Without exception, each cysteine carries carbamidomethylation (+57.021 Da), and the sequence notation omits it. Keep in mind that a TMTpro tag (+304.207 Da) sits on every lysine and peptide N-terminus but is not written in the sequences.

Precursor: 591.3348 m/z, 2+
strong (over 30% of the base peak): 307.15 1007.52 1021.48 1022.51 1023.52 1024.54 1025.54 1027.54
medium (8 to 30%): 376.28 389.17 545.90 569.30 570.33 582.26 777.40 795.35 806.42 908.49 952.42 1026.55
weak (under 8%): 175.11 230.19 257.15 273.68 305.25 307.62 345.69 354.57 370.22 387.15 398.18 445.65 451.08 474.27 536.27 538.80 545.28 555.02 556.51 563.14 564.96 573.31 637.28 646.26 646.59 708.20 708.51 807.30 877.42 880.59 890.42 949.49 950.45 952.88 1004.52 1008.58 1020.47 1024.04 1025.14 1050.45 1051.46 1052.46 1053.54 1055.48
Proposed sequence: ACTASLVR
P(correct): 0.99
Lower-ranked matches: none
PTMs: only the fixed ones
Chemical formula: C43[13C]7H89N13[15N]2O15S
Monoisotopic mass: 1180.6559 Da
Share of listed intensity explained: 24%
Bond coverage: 7 of 7
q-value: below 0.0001
Measured neutral mass: 1180.655 Da
Fragment assignments:
- 175.11: y1
- 257.15: y2-NH3
- 370.22: y3-NH3
- 376.28: b1
- 474.27: y4
- 536.27: b2
- 545.28: y5
- 582.26: prec-H2O 2+
- 637.28: b3
- 708.51: b4
- 777.40: b5-H2O
- 795.35: b5
- 806.42: y7
- 807.30: y7 isotope
- 890.42: b6-H2O
- 908.49: b6
- 1007.52: b7
- 1008.58: b7 isotope

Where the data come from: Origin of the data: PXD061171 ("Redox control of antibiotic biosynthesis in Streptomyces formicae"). The sample is from Streptomyces formicae. Conditions of this sample: material: whole-cell biomass; medium: SFM agar; time: 5 days growth. Peptides were generated by digestion with trypsin. The spectra come from Orbitrap Eclipse, and fragmentation was by CID. Fragment m/z values are accurate only to about 0.5.